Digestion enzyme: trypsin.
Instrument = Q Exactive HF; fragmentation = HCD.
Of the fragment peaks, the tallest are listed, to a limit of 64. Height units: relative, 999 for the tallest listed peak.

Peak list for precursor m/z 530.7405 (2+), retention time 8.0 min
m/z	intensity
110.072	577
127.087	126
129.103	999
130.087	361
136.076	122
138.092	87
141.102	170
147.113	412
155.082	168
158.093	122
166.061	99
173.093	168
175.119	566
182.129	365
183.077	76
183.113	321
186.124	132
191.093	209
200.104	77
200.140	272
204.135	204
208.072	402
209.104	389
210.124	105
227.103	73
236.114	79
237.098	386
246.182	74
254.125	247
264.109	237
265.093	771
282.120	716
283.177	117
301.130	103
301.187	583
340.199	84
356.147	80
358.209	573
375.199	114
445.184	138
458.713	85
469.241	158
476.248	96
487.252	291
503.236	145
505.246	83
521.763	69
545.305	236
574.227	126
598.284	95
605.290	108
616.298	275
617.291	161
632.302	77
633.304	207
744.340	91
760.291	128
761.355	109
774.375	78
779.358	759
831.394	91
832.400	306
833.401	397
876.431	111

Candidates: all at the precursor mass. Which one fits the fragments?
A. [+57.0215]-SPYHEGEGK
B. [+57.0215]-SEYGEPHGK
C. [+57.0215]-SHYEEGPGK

C fits best. Ion types: b and y; matched: 3 for A, 3 for B and 12 for C.

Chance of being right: 85%
Marked peaks: {"110.072": "imm(H)", "127.087": "GP-CO internal", "129.103": "y1-H2O", "130.087": "y1-NH3", "136.076": "imm(Y)", "147.113": "y1", "155.082": "GP internal", "186.124": "y2-H2O", "204.135": "y2", "254.125": "a2", "264.109": "b2-H2O", "282.120": "b2", "283.177": "y3-H2O", "301.130": "HY internal", "301.187": "y3", "340.199": "y4-H2O", "358.209": "y4", "445.184": "b3", "458.713": "y8++", "469.241": "y5-H2O", "487.252": "y5", "574.227": "b4", "598.284": "y6-H2O", "616.298": "y6", "760.291": "b6", "761.355": "y7-H2O", "779.358": "y7"}